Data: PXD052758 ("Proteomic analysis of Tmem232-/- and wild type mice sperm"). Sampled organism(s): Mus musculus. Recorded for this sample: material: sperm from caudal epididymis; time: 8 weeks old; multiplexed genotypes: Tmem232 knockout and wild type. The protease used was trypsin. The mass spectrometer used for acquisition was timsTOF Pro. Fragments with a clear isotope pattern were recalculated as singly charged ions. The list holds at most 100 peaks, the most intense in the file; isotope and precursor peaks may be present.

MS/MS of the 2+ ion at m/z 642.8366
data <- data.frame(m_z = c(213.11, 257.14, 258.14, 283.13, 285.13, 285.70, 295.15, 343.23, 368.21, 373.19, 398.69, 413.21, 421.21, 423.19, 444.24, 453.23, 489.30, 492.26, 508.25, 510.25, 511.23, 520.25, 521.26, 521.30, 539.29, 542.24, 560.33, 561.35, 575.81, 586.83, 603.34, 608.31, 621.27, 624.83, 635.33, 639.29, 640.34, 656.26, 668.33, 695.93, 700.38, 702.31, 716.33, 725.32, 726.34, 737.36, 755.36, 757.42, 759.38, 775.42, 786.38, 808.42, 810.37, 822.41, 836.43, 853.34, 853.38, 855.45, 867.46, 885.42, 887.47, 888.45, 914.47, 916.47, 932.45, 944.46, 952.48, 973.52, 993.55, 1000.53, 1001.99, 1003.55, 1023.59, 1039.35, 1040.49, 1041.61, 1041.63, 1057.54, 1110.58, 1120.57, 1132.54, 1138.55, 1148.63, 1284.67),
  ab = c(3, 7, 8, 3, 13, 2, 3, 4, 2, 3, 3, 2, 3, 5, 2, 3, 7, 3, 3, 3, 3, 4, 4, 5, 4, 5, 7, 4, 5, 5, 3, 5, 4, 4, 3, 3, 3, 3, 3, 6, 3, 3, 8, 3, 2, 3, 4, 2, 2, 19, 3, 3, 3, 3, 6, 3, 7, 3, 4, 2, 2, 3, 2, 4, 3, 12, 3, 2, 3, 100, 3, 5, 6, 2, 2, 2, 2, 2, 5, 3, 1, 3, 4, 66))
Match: HFPQSQAGVSVK - 0.99
Modifications: none | Elemental formula: C57H89N17O17 | Matched intensity: 39% | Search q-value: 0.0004 | Protein's organism: Mus musculus
Fragment ions: a2 (257.14); b2 (285.13); internal FPQ (373.19); b7^2+ (398.69); y5 (489.30); y10-17^2+ (492.26); b4 (510.25); b10-18^2+ (511.23); b10^2+ (520.25); y6 (560.33); b6 (725.32); y8-18 (757.42); y8 (775.42); b8 (853.38); b9 (952.48); y10 (1000.53); b11-18 (1120.57); b11 (1138.55)